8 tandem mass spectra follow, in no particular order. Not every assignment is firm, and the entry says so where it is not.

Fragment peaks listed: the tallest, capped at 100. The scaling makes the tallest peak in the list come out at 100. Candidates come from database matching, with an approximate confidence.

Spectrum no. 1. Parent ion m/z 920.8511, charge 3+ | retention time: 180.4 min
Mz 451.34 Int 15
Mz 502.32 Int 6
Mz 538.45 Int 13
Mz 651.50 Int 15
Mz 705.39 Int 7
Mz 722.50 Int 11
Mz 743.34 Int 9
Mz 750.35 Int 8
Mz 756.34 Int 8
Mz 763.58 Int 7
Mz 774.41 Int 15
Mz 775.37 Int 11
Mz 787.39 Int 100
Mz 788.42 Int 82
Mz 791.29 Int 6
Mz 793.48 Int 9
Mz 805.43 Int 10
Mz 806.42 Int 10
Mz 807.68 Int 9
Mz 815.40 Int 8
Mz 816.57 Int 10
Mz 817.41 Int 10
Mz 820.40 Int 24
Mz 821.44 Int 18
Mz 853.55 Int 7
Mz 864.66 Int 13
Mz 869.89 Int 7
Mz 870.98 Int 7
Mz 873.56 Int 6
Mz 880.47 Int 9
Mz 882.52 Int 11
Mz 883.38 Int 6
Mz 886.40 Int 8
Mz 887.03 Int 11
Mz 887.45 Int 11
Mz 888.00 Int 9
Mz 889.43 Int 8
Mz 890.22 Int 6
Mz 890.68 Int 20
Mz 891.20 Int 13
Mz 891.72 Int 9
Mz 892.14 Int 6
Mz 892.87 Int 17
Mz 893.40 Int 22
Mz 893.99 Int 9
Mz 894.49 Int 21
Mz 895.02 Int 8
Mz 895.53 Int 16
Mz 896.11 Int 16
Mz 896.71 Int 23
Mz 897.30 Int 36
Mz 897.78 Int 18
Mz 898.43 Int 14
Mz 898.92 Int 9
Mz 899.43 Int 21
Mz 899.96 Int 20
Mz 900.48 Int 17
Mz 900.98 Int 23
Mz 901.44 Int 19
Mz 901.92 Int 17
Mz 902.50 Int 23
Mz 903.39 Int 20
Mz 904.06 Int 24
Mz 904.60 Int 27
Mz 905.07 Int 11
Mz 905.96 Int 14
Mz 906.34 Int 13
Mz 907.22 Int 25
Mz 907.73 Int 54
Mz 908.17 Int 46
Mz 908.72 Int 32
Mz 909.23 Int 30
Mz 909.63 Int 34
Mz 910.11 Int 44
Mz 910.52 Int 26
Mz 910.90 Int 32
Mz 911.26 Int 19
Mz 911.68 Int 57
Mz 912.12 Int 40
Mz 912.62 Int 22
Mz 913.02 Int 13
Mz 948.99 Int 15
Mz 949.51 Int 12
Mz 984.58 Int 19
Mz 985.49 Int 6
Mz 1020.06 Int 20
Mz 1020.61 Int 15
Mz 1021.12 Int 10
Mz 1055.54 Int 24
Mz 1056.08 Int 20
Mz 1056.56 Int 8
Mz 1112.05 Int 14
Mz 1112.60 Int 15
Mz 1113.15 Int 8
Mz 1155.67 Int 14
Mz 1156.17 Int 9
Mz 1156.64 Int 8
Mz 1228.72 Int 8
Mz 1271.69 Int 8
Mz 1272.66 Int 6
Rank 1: (ac)-TDAAVSFAK(itraq8)DFLAGGVAAAISK(itraq8) 90%
Matched peaks:
451.34	y1
538.45	y2
651.50	y3
722.50	y4
750.35	b11^2
787.39	b8-H2O or y18^3
793.48	y5
805.43	b8
864.66	y6
870.98	b14^2
899.43	b15^2
948.99	b16^2
984.58	b17^2
1020.06	b18^2
1020.61	y8
1055.54	b19^2
1112.05	b20^2
1155.67	b21^2

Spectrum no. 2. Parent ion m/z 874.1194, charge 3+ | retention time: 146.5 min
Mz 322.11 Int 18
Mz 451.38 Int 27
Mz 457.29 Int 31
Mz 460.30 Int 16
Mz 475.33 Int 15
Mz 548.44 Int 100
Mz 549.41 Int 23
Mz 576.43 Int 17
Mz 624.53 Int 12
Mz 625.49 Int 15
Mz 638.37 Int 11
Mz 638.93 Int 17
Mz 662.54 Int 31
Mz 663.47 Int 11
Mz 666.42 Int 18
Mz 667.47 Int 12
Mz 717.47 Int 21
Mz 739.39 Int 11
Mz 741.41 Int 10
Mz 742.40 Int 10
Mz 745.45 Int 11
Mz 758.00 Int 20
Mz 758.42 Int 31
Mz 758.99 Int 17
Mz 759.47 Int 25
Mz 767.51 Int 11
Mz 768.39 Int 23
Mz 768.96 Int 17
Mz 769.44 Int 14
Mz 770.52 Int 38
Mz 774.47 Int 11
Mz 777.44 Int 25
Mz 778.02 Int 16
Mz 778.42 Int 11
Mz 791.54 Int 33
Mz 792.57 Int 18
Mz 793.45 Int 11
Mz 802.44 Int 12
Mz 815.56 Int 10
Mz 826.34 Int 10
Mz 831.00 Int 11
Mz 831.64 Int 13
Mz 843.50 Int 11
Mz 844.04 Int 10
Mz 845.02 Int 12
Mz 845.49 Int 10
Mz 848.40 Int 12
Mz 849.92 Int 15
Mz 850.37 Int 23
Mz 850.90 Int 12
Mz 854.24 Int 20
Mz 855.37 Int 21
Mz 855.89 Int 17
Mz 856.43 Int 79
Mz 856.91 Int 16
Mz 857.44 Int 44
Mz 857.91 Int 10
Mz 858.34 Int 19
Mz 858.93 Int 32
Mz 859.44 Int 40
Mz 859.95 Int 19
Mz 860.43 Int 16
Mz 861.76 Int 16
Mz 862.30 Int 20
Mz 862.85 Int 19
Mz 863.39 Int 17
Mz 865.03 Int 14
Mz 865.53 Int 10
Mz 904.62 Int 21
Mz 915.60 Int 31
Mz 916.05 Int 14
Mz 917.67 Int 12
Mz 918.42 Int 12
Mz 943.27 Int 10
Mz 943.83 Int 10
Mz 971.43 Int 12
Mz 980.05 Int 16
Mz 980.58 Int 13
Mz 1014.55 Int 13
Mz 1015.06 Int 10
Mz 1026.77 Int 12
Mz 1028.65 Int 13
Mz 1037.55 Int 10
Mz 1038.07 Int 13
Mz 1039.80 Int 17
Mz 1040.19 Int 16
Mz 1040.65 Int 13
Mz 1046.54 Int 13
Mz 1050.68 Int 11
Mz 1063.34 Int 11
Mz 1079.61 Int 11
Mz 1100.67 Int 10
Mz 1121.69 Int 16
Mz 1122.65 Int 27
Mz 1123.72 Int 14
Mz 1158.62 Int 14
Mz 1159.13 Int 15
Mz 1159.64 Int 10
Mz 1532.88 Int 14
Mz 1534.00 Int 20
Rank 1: unidentified

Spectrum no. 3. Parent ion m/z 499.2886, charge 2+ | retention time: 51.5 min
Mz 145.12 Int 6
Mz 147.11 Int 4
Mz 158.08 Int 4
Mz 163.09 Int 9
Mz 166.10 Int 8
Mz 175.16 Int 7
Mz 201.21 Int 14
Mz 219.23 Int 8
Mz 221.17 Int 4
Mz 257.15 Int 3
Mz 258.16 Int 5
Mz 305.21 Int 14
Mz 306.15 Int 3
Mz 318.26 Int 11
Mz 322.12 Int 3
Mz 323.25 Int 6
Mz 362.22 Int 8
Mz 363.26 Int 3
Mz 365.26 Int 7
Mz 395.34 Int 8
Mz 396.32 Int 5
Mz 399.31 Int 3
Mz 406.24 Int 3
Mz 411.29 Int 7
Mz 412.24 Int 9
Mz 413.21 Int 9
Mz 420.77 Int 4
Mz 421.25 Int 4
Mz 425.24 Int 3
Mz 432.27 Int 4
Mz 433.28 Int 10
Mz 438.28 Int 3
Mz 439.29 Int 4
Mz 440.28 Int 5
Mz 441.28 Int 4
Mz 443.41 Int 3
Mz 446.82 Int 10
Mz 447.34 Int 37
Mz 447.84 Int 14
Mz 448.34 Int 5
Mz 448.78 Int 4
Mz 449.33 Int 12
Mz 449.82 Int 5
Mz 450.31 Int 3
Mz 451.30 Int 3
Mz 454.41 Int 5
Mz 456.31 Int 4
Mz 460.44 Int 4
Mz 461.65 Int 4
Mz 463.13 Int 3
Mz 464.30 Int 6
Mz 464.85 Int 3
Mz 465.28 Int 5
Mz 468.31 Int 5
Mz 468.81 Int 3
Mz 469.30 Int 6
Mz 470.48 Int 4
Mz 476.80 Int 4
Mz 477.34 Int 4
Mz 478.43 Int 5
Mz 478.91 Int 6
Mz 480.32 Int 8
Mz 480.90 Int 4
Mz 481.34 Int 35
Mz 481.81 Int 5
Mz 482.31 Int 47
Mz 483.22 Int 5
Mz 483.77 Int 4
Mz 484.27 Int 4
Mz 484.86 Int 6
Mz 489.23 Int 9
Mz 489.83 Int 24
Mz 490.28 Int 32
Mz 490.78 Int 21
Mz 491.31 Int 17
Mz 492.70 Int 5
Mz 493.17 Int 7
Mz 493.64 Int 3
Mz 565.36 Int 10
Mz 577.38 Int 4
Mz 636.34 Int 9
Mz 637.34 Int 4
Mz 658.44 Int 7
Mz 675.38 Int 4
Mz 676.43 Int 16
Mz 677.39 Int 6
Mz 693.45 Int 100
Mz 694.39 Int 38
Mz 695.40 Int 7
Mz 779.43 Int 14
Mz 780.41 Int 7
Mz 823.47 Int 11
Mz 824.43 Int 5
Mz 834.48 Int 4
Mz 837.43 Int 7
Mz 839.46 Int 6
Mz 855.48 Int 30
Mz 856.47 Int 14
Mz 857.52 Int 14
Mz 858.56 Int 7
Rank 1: (itraq8)-GAGSVFR 65%
Matched peaks:
158.08	y1-NH3
175.16	y1
305.21	y2-NH3
322.12	y2
362.22	b1
421.25	y3
433.28	b2
565.36	y5
577.38	b4
636.34	y6
637.34	y6 M+1
658.44	b5-H2O
676.43	b5
677.39	b5 M+1
823.47	b6
824.43	b6 M+1

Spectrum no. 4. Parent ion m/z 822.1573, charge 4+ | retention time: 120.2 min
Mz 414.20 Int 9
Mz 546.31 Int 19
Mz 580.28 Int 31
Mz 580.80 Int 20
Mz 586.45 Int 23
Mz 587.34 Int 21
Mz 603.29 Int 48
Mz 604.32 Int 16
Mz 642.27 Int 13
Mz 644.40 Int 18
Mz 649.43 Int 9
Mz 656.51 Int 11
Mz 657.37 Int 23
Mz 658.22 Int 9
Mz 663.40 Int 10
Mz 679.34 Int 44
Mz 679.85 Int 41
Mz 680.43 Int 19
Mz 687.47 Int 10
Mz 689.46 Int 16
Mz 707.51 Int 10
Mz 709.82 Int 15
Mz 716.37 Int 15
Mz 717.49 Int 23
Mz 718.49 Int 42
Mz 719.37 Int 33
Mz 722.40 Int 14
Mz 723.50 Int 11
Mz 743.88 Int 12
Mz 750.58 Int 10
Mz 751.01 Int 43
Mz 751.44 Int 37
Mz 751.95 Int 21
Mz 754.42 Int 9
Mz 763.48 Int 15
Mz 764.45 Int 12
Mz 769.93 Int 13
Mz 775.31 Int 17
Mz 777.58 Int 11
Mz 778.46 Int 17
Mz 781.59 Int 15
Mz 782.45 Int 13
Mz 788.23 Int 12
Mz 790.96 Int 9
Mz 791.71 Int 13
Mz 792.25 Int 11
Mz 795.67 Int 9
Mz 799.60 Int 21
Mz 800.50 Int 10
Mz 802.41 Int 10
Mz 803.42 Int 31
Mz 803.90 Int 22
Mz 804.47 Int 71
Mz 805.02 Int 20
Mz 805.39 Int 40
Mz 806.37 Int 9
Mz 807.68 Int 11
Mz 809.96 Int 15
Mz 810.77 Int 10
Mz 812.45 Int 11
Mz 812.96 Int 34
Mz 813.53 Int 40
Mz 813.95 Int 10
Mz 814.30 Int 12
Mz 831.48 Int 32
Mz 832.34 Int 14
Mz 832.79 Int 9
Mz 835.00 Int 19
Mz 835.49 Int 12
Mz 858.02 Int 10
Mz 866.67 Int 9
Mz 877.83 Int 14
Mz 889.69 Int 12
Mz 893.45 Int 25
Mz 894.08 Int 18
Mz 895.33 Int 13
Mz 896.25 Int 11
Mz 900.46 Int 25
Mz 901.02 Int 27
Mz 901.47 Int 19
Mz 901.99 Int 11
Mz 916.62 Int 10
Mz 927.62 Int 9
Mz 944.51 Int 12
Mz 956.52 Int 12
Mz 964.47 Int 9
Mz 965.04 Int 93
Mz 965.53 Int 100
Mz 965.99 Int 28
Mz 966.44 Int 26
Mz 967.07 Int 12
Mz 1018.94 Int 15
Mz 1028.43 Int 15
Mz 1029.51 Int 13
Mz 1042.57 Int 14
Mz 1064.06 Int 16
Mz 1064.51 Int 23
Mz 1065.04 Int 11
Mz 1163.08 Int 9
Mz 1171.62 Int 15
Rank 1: no peptide assigned

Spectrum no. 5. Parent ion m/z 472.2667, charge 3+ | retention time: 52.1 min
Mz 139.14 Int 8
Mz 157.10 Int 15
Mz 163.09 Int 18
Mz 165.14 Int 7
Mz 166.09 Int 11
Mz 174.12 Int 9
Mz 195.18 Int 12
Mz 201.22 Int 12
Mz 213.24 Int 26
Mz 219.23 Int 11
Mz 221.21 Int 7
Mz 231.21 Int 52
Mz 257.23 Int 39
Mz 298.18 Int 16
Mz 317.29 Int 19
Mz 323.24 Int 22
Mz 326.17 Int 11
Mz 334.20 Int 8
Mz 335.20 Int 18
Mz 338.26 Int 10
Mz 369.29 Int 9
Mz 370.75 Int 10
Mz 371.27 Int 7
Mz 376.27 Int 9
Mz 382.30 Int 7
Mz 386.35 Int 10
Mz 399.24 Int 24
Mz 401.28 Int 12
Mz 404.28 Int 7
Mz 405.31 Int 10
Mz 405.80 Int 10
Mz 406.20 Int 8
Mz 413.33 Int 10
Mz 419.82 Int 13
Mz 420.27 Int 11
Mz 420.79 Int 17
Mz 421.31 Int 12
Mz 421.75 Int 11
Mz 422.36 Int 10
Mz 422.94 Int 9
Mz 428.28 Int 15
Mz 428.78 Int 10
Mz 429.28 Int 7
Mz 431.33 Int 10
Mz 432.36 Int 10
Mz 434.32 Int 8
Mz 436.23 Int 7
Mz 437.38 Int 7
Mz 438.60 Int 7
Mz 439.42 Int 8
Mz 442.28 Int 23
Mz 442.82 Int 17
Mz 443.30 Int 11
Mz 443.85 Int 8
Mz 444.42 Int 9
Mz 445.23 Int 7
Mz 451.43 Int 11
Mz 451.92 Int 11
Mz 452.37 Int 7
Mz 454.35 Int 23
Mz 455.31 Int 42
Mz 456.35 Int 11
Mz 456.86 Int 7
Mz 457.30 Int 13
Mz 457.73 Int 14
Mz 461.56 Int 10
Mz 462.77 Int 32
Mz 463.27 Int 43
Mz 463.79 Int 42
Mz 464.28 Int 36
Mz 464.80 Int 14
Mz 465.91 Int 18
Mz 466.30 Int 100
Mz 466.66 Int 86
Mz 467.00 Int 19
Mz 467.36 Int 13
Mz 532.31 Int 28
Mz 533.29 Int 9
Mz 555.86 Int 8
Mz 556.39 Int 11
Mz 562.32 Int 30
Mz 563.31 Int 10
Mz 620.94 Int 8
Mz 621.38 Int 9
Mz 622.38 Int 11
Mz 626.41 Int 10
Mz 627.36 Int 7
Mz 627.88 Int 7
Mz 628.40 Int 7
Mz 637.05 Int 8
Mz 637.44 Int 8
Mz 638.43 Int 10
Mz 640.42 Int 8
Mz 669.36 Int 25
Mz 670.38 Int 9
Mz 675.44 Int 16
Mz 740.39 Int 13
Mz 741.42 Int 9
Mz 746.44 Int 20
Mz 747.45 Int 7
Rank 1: (itraq8)-AWIAHTQQR 90%
Matched peaks:
335.20	y5^2
370.75	y6^2
376.27	b1
431.33	y3
442.28	b5^2
466.30	p-H2O^3
532.31	y4
533.29	y4 M+1
562.32	b2
563.31	b2 M+1
620.94	b8^2
669.36	y5
670.38	y5 M+1
675.44	b3
740.39	y6
746.44	b4
747.45	b4 M+1

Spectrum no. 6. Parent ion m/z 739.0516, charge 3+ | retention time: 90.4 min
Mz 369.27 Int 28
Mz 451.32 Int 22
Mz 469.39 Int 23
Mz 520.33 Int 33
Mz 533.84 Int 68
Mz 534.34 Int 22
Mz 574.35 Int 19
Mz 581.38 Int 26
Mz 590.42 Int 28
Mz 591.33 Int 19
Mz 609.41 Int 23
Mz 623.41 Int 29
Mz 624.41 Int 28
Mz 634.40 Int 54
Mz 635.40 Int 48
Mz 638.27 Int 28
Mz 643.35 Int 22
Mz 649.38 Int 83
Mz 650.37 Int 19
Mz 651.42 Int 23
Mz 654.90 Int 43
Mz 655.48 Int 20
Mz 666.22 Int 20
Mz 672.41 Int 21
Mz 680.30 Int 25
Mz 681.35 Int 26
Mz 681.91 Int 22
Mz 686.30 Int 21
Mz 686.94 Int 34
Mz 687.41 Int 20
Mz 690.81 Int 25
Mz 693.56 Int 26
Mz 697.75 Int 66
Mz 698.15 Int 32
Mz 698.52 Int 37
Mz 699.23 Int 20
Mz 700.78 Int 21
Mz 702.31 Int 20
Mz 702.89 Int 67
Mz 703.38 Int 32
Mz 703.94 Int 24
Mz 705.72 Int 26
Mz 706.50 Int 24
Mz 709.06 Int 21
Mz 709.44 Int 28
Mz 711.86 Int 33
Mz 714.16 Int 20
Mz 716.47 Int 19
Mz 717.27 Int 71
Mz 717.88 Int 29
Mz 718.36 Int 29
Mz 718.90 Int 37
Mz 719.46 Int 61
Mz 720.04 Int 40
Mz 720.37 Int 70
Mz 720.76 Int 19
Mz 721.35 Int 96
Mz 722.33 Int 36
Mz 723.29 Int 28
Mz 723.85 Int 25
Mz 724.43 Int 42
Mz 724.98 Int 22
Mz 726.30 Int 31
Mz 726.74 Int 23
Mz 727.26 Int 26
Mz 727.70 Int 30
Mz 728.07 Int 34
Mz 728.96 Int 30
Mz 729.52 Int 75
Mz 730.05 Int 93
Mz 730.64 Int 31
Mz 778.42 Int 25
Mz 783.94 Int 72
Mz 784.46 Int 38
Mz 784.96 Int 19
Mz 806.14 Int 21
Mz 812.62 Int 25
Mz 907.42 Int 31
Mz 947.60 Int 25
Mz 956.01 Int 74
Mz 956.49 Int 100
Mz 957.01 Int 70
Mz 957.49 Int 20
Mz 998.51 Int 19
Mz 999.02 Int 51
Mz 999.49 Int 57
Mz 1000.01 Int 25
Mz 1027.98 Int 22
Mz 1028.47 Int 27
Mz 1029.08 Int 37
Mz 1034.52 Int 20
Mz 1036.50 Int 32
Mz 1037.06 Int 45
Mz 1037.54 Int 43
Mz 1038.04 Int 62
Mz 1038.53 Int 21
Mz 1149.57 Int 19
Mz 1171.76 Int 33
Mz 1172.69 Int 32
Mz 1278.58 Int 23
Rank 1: (itraq8)-K(itraq8)AEELEEEPFTER 95%
Matched peaks:
369.27	b1^2
469.39	b3^2
533.84	b4^2
590.42	b5^2
649.38	y5
650.37	y5 M+1
654.90	b6^2
709.44	a1
719.46	b7^2
778.42	y6
783.94	b8^2
907.42	y7
956.49	b11^2
1036.50	y8
1149.57	y9
1278.58	y10

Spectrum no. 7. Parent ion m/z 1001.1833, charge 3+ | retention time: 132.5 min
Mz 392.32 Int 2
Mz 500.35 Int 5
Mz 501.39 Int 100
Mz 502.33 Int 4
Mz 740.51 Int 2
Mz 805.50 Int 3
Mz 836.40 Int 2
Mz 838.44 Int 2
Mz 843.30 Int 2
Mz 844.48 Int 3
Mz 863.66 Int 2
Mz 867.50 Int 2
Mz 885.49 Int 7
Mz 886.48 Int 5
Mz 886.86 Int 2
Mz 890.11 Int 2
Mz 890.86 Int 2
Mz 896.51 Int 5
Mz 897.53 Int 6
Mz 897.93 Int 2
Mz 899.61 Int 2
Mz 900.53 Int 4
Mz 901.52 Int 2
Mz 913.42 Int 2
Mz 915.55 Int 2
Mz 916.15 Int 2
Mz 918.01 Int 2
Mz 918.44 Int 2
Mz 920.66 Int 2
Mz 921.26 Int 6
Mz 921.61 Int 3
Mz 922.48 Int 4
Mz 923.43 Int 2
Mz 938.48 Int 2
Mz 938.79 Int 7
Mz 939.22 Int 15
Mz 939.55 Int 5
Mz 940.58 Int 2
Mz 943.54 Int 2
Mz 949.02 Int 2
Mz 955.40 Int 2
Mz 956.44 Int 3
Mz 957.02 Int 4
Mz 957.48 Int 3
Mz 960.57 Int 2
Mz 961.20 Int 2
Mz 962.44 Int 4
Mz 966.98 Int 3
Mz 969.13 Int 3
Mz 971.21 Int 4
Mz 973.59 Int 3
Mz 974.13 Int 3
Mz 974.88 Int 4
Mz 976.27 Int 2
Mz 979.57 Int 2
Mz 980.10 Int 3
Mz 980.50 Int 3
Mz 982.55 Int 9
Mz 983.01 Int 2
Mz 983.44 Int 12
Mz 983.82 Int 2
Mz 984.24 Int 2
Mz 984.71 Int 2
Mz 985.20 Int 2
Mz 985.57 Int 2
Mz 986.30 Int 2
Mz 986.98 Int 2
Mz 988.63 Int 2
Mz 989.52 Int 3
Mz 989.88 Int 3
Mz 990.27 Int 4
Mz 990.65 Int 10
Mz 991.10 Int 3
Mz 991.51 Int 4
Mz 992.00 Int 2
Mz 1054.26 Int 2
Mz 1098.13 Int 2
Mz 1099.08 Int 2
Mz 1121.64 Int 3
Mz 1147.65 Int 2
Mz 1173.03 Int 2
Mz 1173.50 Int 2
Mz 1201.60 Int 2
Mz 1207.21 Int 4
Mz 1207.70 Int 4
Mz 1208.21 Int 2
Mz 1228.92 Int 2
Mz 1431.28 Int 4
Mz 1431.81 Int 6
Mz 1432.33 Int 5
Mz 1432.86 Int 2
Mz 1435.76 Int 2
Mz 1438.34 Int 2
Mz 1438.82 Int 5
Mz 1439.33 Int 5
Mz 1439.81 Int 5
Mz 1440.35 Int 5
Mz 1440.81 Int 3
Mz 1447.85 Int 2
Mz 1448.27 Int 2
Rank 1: no peptide assigned

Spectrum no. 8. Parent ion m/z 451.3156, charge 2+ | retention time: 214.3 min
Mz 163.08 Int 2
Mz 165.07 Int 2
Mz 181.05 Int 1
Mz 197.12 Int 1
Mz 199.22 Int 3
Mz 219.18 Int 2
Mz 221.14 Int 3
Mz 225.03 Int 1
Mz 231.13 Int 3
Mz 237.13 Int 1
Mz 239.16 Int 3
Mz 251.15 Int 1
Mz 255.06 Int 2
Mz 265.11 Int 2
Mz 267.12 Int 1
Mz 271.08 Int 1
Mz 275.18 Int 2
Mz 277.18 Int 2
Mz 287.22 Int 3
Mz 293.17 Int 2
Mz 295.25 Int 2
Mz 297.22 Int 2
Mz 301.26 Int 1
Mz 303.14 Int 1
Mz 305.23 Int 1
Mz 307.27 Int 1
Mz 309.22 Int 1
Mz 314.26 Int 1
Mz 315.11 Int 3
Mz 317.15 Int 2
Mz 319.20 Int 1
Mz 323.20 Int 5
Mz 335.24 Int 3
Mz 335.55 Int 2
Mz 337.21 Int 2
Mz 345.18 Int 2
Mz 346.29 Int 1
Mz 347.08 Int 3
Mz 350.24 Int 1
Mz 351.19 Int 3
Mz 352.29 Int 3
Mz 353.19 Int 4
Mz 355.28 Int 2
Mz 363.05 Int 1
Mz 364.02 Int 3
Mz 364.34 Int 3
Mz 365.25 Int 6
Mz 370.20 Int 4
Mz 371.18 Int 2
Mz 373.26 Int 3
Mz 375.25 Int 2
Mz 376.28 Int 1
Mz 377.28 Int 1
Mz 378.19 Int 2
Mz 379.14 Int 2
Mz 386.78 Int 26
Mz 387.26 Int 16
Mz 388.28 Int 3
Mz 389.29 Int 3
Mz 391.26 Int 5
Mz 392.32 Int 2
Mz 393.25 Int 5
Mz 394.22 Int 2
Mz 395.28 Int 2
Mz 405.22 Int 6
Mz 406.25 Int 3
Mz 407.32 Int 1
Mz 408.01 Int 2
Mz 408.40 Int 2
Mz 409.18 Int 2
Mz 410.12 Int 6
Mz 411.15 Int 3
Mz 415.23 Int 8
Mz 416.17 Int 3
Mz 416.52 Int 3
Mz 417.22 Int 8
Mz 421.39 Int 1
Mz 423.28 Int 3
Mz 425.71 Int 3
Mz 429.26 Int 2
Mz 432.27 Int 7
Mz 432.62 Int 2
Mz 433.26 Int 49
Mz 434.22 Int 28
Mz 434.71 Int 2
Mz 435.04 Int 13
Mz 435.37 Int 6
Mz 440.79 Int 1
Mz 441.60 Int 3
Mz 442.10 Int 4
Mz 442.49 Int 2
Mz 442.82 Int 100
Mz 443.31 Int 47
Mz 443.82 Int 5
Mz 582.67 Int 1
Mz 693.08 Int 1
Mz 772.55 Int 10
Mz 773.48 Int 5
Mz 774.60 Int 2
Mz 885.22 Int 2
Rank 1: unknown

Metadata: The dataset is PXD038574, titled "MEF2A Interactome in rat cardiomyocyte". The sample comes from Rattus norvegicus. Conditions of this sample: strain: Sprague Dawley; material: primary neonatal cardiomyocytes; treatment: anti-Flag immunoprecipitation; medium: DMEM/F12 with 10% fetal bovine serum; mixed conditions: 3 Flag-MEF2A transfected and 3 non-transfected control IPs. Proteins were proteolysed with trypsin. Acquisition: CID on Orbitrap Fusion. Low-resolution MS/MS; allow 0.5 m/z on fragment masses.